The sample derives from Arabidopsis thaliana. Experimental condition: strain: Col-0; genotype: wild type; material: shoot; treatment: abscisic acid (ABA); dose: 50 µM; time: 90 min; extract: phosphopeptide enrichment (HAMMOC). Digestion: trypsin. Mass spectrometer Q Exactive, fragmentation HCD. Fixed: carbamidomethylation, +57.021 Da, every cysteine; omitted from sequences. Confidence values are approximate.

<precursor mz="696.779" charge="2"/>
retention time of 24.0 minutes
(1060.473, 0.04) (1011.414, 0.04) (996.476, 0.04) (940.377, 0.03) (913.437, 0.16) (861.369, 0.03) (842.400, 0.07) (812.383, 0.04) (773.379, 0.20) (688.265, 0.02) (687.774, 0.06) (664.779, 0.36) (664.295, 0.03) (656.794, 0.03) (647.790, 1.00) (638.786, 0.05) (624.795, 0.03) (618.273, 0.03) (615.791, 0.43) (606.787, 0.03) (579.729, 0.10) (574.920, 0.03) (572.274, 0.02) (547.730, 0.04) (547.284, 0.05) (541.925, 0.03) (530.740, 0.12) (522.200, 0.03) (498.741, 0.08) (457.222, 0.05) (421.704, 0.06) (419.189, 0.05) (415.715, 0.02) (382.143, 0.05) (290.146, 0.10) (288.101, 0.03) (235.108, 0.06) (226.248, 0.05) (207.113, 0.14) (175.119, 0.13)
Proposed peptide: SFM[+15.9949]AS[+79.9663]PEKEDR - secure, 99%
PTMs: oxidation on M3 and phosphorylation on S5; Intensity explained: 75%; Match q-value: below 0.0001; Residues the ladder does not order: S1-F2, P6-E7
What each peak is:
parent-98^2+: 647.790
parent-64^2+: 664.779
y6: 773.379
y8-98: 913.437
a2: 207.113
y1: 175.119
y9-98^2+: 530.740
y2: 290.146
y9^2+: 579.729
y7-98: 842.400
parent-18^2+: 687.774
b2: 235.108
y7-98^2+: 421.704
y3: 419.189
y4: 547.284
b3: 382.143
y8-98^2+: 457.222
y8: 1011.414
y9-98: 1060.473
y9-64^2+: 547.730
y7: 940.377
b5-98: 522.200
parent-17^2+: 688.265